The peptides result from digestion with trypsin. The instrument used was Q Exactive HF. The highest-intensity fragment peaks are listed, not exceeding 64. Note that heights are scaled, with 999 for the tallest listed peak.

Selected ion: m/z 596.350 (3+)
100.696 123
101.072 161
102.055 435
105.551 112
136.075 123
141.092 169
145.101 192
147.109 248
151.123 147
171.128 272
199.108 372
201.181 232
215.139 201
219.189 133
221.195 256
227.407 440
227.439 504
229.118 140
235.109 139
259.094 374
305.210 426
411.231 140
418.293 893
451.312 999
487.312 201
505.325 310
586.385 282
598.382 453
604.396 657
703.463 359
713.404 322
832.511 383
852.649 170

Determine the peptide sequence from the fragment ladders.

Neutral mass 1786.028 Da (precursor m/z 596.350, 3+).

We read the y series from the C-terminus, starting from water plus a proton (19.018):
y1 451.312: +432.294 = K(+304.21)
y2 598.382: +147.070 = F
y3 713.404: +115.022 = D
MH+ minus the last y ion: 1073.63 = an unresolved gap

b ions, from the N-terminus, starting at a proton (1.007):
b1 418.293: +417.286 = L/I with the terminal +304.21
b2 505.325: +87.032 = S
b3 604.396: +99.071 = V
b4 703.463: +99.067 = V
b5 832.511: +129.048 = E

The complement of y 713.404 lies 242.13 from b 832.511: a gap, perhaps E + L/I

The steps fix [iTRAQ8plex]-LSVVE[242.13 Da]DFK[iTRAQ8plex], where a mass stands for residues that they leave open. L is written for L/I.

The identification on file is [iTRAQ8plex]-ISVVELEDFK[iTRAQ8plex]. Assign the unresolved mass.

242.13 Da is LE, whose residues add up to 242.127.
Total: 1786.034 Da calculated, 1786.028 Da from the precursor.

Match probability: 0.99
Peak labels:
- 451.312: y1
- 598.382: y2
- 713.404: y3
- 418.293: b1
- 505.325: b2
- 604.396: b3
- 703.463: b4
- 832.511: b5
- 487.312: b2-H2O
- 586.385: b3-H2O
- 229.118: internal-VE
- 102.055: imm. E
- 305.210: tag ion